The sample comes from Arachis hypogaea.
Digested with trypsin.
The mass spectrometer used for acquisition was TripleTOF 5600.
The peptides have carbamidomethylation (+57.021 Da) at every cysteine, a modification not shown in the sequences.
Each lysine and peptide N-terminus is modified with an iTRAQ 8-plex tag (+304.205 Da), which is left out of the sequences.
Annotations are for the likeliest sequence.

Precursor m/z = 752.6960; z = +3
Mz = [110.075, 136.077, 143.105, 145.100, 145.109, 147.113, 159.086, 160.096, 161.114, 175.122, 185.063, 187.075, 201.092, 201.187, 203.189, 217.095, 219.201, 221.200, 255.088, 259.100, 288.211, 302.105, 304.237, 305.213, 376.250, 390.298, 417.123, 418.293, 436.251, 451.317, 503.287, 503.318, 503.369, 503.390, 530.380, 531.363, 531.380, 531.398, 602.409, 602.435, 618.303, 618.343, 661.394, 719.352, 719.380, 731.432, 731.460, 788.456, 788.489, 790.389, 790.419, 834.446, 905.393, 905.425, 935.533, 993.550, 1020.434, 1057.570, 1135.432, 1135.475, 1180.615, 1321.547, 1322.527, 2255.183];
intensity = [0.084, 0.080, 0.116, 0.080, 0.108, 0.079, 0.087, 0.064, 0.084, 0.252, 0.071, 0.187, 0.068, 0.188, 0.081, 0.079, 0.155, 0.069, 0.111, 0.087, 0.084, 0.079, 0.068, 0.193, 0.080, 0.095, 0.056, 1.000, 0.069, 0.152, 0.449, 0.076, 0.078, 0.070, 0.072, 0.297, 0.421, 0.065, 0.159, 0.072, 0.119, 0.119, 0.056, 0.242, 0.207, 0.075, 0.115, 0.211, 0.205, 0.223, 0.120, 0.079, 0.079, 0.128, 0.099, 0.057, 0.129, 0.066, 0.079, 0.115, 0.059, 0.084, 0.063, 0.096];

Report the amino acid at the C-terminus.
R, that is, arginine.

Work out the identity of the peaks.
175.122 → y1
503.287 → y4
719.380 → y6
790.419 → y7
905.425 → y8
1135.475 → y10
1321.547 → y12
418.293 → b1
531.380 → b2
602.409 → b3
731.460 → b4
788.489 → b5
935.533 → b6
390.298 → a1
503.390 → a2
417.123 → int GEDD
305.213 → tag ion

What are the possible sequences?
LIAEGFGEDDDATDSQLR (99%)

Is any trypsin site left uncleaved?
No.